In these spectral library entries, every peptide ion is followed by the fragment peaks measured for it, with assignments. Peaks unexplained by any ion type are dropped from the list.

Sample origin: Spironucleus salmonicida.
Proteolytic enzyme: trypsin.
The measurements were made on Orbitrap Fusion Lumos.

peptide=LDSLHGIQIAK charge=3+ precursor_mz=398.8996
129.1018	25	y1-H2O
130.0857	23	y1-NH3
147.1122	35	y1
201.1225	20	a2
218.1494	41	y2
229.1172	7	b2
251.1482	8	int. LH
299.1697	24	int. GIQ
383.7310	95	y7^2+
412.2530	7	int. GIQI
436.2283	32	int. HGIQ
453.2075	27	int. DSLH
483.7882	24	y9^2+
532.2966	11	y10-H2O^2+
541.3008	66	y10^2+
623.3126	32	b6
629.3950	100	y6
766.4526	56	y7
864.4519	41	b8
Match confidence: confident

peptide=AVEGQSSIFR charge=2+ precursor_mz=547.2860
143.1180	28	a2
171.1127	21	b2
322.1870	5	y2
522.3067	16	y4
609.3341	33	y5
794.4149	68	y7
905.4459	16	y8-H2O
923.4586	100	y8
Match confidence: confident